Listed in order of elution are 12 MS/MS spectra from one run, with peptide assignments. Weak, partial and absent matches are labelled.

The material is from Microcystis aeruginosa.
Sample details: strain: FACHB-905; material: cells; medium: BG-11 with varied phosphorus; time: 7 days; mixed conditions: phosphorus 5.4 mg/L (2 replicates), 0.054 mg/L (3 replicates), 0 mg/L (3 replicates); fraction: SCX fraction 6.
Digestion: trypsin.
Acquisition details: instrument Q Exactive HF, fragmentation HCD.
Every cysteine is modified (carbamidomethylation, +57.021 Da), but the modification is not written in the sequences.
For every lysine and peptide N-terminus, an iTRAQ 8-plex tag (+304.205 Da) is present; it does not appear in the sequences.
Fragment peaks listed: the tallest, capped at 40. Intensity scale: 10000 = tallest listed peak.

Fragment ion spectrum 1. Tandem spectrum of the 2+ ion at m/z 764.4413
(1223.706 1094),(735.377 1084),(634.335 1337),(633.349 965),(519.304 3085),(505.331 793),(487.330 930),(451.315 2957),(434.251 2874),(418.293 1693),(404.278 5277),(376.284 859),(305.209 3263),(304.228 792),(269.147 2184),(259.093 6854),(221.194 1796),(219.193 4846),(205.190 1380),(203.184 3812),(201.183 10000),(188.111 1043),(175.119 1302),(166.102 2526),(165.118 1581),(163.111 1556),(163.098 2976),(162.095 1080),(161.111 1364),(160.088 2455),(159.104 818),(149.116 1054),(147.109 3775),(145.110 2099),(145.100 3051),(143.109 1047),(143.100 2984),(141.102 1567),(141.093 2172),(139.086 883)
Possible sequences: {"EVSDELVK via the M+1 peak": "very weak, 25%"}
Precursor neutral mass: 1526.868 Da (M+1 peak)
Fragment matches:
mz,ion
434.25,b1
451.32,y1
505.33,a2
735.38,b4

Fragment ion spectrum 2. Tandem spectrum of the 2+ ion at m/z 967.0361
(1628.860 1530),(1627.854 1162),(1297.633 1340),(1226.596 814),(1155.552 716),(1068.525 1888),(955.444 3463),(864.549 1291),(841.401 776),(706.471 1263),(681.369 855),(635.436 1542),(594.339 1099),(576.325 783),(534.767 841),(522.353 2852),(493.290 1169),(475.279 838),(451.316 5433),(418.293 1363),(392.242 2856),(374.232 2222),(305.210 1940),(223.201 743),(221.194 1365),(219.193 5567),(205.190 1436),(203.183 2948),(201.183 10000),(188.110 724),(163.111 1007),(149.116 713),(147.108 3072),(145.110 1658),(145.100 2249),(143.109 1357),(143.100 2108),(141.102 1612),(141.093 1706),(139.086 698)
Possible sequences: {"STTSCNISAALAK via the M+1 peak": "very strong, 99%"}
Mods: only the fixed ones
Calculated mass: 1931.0607 Da
Share of listed intensity explained: 40%
Bonds covered: 12 of 12
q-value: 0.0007
Precursor neutral mass: 1932.058 Da (M+1 peak)
Fragment matches:
mz,ion
305.21,intact tag
392.24,b1
451.32,y1
475.28,b2-H2O
493.29,b2
522.35,y2
576.33,b3-H2O
594.34,b3
635.44,y3
681.37,b4
706.47,y4
841.40,b5
864.55,y6
955.44,b6
1068.53,b7
1155.55,b8
1226.60,b9
1297.63,b10

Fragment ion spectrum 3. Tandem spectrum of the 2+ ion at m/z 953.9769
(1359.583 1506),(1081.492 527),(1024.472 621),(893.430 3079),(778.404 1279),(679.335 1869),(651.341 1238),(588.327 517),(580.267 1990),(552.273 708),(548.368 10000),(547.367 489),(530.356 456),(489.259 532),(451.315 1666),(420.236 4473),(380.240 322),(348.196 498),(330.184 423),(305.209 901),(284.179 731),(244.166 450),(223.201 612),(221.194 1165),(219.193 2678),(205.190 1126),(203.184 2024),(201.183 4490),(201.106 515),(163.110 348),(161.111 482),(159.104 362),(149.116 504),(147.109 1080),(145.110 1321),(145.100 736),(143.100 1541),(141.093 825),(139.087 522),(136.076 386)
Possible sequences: {"N(+0.98)CVVDMGYDPK": "very strong, 99%"}
Mods: deamidation on N1
Calculated mass: 1905.9426 Da
Share of listed intensity explained: 56%
Bonds covered: 9 of 10
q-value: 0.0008
Precursor neutral mass: 1905.939 Da
Fragment matches:
mz,ion
136.08,Y immonium
305.21,intact tag
420.24,b1
451.32,y1
530.36,y2-H2O
548.37,y2
552.27,a2
580.27,b2
651.34,a3
679.34,b3
778.40,b4
893.43,b5
1024.47,b6
1081.49,b7
1359.58,b9

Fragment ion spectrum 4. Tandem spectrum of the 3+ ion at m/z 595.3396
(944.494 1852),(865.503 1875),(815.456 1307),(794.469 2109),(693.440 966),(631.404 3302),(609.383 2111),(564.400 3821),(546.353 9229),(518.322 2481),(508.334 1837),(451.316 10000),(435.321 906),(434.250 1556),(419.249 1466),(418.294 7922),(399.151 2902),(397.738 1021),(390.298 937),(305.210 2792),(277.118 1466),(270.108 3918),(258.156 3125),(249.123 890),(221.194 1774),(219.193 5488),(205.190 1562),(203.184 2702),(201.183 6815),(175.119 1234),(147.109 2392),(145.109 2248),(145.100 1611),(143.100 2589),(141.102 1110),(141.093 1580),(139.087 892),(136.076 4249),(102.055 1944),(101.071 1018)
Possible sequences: {"LQPGDEFEIK": "very strong, 99%"}
Mods: only the fixed ones
Calculated mass: 1782.9977 Da
Share of listed intensity explained: 45%
Bonds covered: 7 of 9
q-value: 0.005
Precursor neutral mass: 1782.997 Da
Cleavage: one end was not made by the enzyme
Fragment matches:
mz,ion
101.07,Q immonium
102.06,E immonium
270.11,internal-PGD
305.21,intact tag
390.30,a1
399.15,internal-PGDE
418.29,b1
451.32,y1
546.35,b2
564.40,y2
693.44,y3
815.46,b5
944.49,b6

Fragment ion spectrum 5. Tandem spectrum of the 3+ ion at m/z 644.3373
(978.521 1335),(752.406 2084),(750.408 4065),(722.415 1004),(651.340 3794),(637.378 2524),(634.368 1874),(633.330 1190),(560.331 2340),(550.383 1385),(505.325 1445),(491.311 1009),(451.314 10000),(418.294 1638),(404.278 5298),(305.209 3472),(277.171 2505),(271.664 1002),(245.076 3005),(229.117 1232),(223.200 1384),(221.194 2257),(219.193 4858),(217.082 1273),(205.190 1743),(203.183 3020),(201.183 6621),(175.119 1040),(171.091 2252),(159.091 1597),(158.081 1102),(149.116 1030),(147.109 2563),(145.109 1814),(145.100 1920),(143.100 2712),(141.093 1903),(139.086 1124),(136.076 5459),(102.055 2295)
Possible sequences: {"VSCVIDEADGEK via the M+1 peak": "very strong, 99%"}
Mods: only the fixed ones
Calculated mass: 1928.9975 Da
Share of listed intensity explained: 38%
Bonds covered: 8 of 11
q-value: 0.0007
Precursor neutral mass: 1929.990 Da (M+1 peak)
Fragment matches:
mz,ion
102.06,E immonium
305.21,intact tag
404.28,b1
451.31,y1
491.31,b2
633.33,b3-H2O
637.38,y3
651.34,b3
722.42,a4
750.41,b4
752.41,y4
978.52,b6

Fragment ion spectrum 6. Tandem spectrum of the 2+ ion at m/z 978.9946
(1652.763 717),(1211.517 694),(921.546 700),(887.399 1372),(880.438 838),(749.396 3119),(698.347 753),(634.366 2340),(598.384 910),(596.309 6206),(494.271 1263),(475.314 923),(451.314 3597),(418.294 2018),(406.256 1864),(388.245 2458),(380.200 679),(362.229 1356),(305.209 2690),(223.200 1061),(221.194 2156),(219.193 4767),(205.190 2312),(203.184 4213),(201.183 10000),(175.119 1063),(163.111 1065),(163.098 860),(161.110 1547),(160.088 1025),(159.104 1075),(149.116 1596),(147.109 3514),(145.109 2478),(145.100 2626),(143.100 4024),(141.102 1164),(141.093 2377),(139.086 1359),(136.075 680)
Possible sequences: {"TLDDMCGGGFFK via the M+1 peak": "very strong, 99%"}
Mods: only the fixed ones
Calculated mass: 1954.9742 Da
Share of listed intensity explained: 19%
Bonds covered: 7 of 11
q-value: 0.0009
Precursor neutral mass: 1955.975 Da (M+1 peak)
Fragment matches:
mz,ion
305.21,intact tag
406.26,b1
451.31,y1
598.38,y2
634.37,b3
749.40,b4
880.44,b5
1211.52,b9

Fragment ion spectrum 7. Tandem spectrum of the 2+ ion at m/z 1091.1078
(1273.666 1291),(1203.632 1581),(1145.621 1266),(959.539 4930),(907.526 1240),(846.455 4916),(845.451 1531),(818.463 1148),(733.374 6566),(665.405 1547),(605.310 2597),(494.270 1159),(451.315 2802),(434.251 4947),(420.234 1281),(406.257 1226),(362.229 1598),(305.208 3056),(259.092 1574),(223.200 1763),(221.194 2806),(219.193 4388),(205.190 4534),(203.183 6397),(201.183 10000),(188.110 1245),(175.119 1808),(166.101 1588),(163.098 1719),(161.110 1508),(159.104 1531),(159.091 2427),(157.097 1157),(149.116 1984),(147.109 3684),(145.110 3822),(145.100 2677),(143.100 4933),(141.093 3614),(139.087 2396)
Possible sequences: {"EGNQILWQLEKVD via the M+1 peak": "very strong, 99%"}
Mods: only the fixed ones
Calculated mass: 2179.2098 Da
Share of listed intensity explained: 35%
Bonds covered: 8 of 12
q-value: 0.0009
Precursor neutral mass: 2180.201 Da (M+1 peak)
Fragment matches:
mz,ion
159.09,W immonium
305.21,intact tag
406.26,a1
434.25,b1
605.31,b3
665.41,y3
733.37,b4
818.46,a5
846.46,b5
907.53,y5
959.54,b6
1145.62,b7
1203.63,y7-H2O
1273.67,b8

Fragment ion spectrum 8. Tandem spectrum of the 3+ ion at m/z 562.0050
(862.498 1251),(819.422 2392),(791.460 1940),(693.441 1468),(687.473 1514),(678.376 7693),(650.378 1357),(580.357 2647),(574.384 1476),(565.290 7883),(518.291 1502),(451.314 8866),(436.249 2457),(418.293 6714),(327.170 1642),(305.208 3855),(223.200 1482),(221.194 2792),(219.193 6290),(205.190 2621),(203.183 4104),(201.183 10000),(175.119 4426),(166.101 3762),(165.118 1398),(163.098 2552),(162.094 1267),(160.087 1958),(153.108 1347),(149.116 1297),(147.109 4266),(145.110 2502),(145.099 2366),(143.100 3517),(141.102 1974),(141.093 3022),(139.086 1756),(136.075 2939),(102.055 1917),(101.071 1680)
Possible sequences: {"MEIIAQLEK via the M+1 peak": "very strong, 99%"}
Mods: only the fixed ones
Calculated mass: 1681.9898 Da
Share of listed intensity explained: 34%
Bonds covered: 8 of 8
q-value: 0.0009
Precursor neutral mass: 1682.993 Da (M+1 peak)
Fragment matches:
mz,ion
101.07,Q immonium
102.06,E immonium
305.21,intact tag
436.25,b1
451.31,y1
565.29,b2
580.36,y2
650.38,a3
678.38,b3
693.44,y3
791.46,b4
862.50,b5

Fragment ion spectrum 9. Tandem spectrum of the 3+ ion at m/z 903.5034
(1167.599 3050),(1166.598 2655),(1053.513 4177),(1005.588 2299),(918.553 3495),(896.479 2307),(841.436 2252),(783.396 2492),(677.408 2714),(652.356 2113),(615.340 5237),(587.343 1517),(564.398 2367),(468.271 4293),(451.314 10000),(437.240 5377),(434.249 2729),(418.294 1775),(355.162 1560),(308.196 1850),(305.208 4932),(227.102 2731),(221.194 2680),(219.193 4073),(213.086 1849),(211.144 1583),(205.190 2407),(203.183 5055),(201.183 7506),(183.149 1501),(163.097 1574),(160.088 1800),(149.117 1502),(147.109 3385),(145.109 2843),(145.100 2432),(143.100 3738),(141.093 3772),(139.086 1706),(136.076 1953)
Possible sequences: {"YFPEPDLPPLEVSPEQLK via the M+2 peak": "very strong, 99%"}
Mods: only the fixed ones
Calculated mass: 2705.4777 Da
Share of listed intensity explained: 42%
Bonds covered: 9 of 17
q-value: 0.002
Precursor neutral mass: 2707.488 Da (M+2 peak)
Fragment matches:
mz,ion
136.08,Y immonium
308.20,internal-LPP
355.16,internal-PEQ
437.24,internal-PPLE
451.31,y1
468.27,b1
564.40,y2
587.34,a2
615.34,b2
841.44,b4
918.55,y5
1005.59,y6
1053.51,b6
1166.60,b7
1167.60,b7 iso1

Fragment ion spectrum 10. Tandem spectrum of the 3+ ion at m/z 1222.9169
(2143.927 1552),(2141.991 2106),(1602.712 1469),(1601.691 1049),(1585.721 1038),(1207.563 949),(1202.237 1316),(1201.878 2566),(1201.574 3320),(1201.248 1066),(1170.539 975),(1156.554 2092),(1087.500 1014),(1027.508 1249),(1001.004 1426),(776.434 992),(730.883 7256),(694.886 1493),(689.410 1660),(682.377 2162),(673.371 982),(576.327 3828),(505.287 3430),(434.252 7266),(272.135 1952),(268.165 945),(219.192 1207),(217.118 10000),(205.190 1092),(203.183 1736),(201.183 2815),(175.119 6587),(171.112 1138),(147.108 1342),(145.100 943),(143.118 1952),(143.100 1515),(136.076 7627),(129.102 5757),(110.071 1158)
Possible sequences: {"EAALSIANDRN(+0.98)GITPGDCSALM(+15.99)SEIASYFDR via the M+1 peak": "strong, 90%"}
Mods: deamidation on N11 and oxidation on M22
Calculated mass: 3664.7292 Da
Share of listed intensity explained: 52%
Bonds covered: 10 of 30
Precursor neutral mass: 3665.729 Da (M+1 peak)
Fragment matches:
mz,ion
136.08,Y immonium
143.12,internal-GI-CO
171.11,internal-GI
175.12,y1
272.14,y2-H2O
434.25,b1
505.29,b2
576.33,b3
673.37,b10^2+
689.41,b4
730.88,b11^2+
776.43,b5
1001.00,b17^2+
1087.50,y9
1170.54,y10-CH4SO
1201.25,prec-CH4SO^3+
1201.57,prec-CH4SO^3+ iso1

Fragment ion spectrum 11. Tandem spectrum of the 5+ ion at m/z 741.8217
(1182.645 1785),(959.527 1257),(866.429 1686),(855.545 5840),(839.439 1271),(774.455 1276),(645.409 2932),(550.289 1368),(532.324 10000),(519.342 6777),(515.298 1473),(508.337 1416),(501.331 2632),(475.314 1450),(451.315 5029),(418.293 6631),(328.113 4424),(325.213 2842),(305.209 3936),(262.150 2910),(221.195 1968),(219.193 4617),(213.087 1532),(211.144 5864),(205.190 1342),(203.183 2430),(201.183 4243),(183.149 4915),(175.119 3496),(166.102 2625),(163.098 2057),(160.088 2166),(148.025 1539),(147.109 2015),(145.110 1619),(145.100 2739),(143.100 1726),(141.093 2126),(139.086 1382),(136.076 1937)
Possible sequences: {"ITPPTTGSTITFSDGKPLVPDDPIIPFIR via the M+1 peak": "strong, 90%"}
Mods: only the fixed ones
Calculated mass: 3703.0698 Da
Share of listed intensity explained: 39%
Bonds covered: 7 of 28
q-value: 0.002
Precursor neutral mass: 3704.072 Da (M+1 peak)
Fragment matches:
mz,ion
175.12,y1
328.11,internal-PDD
418.29,b1
501.33,b2-H2O
515.30,y4-NH3
519.34,b2
532.32,y4
645.41,y5
855.55,y7
1182.65,y10

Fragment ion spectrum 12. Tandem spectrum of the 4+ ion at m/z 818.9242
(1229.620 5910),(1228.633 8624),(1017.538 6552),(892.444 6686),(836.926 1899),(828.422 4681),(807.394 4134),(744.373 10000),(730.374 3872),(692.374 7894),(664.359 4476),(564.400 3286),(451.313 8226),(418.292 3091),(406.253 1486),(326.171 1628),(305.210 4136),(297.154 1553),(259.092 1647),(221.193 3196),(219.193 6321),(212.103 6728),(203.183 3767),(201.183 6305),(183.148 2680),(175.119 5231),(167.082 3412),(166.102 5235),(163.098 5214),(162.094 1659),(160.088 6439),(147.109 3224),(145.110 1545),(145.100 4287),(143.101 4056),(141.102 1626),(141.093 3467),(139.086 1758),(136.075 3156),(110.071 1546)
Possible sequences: {"TVSLLQEHDCPAQFIPNPLDFGAIER via the M+1 peak": "strong, 85%"}
Mods: only the fixed ones
Calculated mass: 3270.6650 Da
Share of listed intensity explained: 40%
Bonds covered: 10 of 25
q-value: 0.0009
Precursor neutral mass: 3271.668 Da (M+1 peak)
Fragment matches:
mz,ion
110.07,H immonium
175.12,y1
297.15,internal-PAQ
305.21,intact tag
326.17,internal-PLD
406.25,b1
664.36,b9^2+
692.37,y6
744.37,b10^2+
807.39,y7
828.42,b12^2+
892.44,b13^2+
1017.54,y9
1228.63,y11